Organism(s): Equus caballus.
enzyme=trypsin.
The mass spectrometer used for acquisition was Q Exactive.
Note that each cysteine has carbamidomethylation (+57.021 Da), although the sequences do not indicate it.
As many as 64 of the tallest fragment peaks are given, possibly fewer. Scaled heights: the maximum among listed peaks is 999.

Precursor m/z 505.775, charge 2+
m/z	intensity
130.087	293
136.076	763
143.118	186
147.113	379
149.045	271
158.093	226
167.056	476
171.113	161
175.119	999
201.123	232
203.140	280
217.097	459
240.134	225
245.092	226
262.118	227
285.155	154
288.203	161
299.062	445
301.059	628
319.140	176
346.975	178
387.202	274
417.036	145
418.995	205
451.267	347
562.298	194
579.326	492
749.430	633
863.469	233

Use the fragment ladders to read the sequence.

The neutral mass is 1009.535 Da for the 2+ precursor at m/z 505.775.

y ions: C-terminus first, starting mass water plus a proton (19.018):
y1 175.119: +156.101 = R
y2 288.203: +113.084 = L/I
y3 451.267: +163.064 = Y
y4 579.326: +128.059 = Q
y6 749.430: +170.104 = maybe A + V, or G + L/I; order not shown
y7 863.469: +114.039 = N
Delta (MH+ - last y): 147.07 = F

b ladder from the N-terminus, baseline proton = 1.007:
b2 262.118: +261.111 = maybe F + N; order not shown
b3 319.140: +57.022 = G

Between the cleavages of b 319.140 and y 579.326, by the precursor mass: 113.08 = L/I

With a calculated mass of 1009.535 Da, FNGLQYLR is the matched peptide. The mass differences alone cannot distinguish L from I.

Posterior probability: 99%
Fragment ions:
y_1: 175.119
y_2: 288.203
y_3: 451.267
y_4: 579.326
y_6: 749.430
y_7: 863.469
b_2: 262.118
b_3: 319.140
y_1-NH3: 158.093
y_4-NH3: 562.298
b_2-NH3: 245.092
int GL-CO: 143.118
int GL: 171.113
int NGL: 285.155
imm(Y): 136.076